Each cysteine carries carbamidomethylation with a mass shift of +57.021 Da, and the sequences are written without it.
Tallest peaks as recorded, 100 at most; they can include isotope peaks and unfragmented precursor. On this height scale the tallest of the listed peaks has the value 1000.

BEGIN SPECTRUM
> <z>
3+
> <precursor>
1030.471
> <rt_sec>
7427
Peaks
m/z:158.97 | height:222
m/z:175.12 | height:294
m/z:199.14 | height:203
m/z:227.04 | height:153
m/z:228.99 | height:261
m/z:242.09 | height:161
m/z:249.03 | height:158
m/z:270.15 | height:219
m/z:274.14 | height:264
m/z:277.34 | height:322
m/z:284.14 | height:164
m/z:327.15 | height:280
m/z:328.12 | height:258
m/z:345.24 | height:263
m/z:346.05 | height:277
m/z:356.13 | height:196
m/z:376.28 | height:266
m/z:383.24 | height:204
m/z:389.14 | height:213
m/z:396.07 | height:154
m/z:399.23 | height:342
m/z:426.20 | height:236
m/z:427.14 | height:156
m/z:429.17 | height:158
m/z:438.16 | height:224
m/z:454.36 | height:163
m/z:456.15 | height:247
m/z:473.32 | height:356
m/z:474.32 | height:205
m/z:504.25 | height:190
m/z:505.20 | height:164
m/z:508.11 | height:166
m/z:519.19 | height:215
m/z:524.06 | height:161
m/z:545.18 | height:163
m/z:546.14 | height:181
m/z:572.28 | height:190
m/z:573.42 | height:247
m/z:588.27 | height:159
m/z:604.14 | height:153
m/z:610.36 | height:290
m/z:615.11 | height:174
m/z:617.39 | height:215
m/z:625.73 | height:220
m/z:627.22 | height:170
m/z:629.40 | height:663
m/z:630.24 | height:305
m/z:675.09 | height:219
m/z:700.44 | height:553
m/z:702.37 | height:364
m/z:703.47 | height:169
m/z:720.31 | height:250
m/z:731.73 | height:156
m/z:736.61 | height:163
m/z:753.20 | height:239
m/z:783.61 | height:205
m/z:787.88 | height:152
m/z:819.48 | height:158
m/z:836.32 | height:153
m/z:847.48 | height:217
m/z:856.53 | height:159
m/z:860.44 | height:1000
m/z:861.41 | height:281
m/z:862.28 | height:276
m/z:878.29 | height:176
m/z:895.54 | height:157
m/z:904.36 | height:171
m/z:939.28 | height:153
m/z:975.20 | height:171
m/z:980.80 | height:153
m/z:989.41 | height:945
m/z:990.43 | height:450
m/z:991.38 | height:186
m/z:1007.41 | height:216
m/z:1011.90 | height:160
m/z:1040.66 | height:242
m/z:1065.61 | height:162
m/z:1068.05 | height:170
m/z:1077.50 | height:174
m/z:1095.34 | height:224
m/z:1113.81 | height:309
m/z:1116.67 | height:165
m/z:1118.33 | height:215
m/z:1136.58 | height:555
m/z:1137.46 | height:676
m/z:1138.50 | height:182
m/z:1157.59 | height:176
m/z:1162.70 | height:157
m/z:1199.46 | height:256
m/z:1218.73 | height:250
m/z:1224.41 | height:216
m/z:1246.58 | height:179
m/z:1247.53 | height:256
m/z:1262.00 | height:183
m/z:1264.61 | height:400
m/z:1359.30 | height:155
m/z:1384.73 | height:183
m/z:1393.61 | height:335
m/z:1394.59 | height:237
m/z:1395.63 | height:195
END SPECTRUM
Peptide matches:
1. FESEAGVVEFWDATQEQFECAGVQAVR (very strong, 99%)
Modified residues: only the fixed ones | Share of listed intensity explained: 36% | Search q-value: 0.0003 | From protein: Uncharacterized protein (A0A3Q7FEY7) | Protein's organism: Solanum lycopersicum
Matched peaks: 158.97 is imm W, 175.12 is y1, 274.14 is y2, 345.24 is y3, 473.32 is y4, 572.28 is y5, 629.40 is y6, 630.24 is y6 isotope, 700.44 is y7, 702.37 is b7-H2O, 703.47 is b7-H2O isotope, 720.31 is b7, 819.48 is b8, 847.48 is y15++, 860.44 is y8, 861.41 is y8 isotope, 989.41 is y9, 990.43 is y9 isotope, 1077.50 is b10-H2O, 1136.58 is y10, 1246.58 is y11-H2O, 1264.61 is y11, 1393.61 is y12, 1394.59 is y12 isotope

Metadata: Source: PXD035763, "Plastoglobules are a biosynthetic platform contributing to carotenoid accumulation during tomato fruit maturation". Species sampled: Solanum lycopersicum. Experimental condition: strain: Micro-Tom; material: fruit plastoglobules. Digested with trypsin. The measurements were made on Orbitrap Exploris 480. Fragments were measured at unit resolution, so match them within 0.5 m/z.